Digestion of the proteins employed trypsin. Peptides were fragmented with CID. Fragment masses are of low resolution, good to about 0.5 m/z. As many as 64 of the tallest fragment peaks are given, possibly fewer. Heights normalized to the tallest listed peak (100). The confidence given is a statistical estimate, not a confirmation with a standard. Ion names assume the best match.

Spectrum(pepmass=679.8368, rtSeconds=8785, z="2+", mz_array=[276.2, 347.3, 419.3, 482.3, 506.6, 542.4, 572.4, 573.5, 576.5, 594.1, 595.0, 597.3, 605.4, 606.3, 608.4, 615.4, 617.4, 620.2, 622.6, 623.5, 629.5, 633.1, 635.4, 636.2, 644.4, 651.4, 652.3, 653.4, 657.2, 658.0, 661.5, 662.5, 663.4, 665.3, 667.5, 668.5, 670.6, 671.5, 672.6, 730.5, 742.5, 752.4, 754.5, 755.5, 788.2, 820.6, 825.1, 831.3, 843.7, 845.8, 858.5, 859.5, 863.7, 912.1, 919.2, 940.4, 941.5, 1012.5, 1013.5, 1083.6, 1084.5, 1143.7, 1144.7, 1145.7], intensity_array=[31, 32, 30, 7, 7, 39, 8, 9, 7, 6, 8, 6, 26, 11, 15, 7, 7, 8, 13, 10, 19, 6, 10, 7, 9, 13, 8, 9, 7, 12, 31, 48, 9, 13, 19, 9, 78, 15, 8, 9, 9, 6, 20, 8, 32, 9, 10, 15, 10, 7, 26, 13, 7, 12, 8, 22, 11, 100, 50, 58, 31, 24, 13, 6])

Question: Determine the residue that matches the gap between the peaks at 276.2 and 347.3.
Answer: The gap is 71.1, which matches alanine (A), residue mass 71.0.

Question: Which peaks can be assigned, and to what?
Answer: 419.3: y3; 605.4: y4; 752.4: y5; 1012.5: y7; 1083.6: y8; 542.4: y8²⁺; 276.2: b2; 347.3: b3; 754.5: b6; 940.4: b7; 670.6: precursor-H2O²⁺; 606.3: y4 iso1; 755.5: b6 iso1; 941.5: b7 iso1; 1013.5: y7 iso1; 1084.5: y8 iso1

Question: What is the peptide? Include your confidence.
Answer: FQAPYFWPFR (confident)

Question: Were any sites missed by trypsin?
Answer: Zero missed sites.

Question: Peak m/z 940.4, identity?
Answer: m/z 940.4 is labelled b7, which refers to the first 7 residues (FQAPYFW), charge 1+.